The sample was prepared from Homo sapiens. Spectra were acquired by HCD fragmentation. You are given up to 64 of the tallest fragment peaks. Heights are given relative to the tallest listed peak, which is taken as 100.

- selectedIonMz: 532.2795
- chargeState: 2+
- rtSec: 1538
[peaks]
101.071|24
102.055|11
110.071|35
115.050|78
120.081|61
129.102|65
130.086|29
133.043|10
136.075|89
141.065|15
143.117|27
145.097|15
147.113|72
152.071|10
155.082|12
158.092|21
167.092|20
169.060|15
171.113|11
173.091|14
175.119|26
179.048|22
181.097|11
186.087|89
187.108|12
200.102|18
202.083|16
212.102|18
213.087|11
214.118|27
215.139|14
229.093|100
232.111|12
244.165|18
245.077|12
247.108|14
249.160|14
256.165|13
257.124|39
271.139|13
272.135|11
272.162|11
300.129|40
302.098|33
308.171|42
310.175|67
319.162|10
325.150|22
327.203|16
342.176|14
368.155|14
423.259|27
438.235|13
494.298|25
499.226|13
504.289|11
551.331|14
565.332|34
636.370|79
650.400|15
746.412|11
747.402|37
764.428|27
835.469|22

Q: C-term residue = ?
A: Lysine (K)

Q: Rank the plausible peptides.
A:
1) (+43.01)-ANAQAAALYK: 0.99

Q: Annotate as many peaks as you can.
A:
m/z 229.093: b2
m/z 136.075: Imm-Y
m/z 186.087: internal NA
m/z 636.370: y6
m/z 115.050: b1
m/z 147.113: y1
m/z 310.175: y2
m/z 129.102: y1-H2O
m/z 300.129: b3
m/z 747.402: y7-NH3
m/z 565.332: y5
m/z 130.086: y1-NH3
m/z 764.428: y7
m/z 423.259: y3
m/z 214.118: internal AAA
m/z 494.298: y4
m/z 101.071: Imm-Q
m/z 835.469: y8
m/z 158.092: internal NA-CO
m/z 200.102: internal AQ
m/z 327.203: internal AAAL
m/z 342.176: internal AQAA
m/z 271.139: internal AQA
m/z 499.226: b5
m/z 256.165: internal AAL
m/z 272.135: a3

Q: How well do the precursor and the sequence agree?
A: A theoretical m/z of 532.2802 puts the error at -1.3 ppm.

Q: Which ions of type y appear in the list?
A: y1, y2, y3, y4, y5, y6, y7 and y8.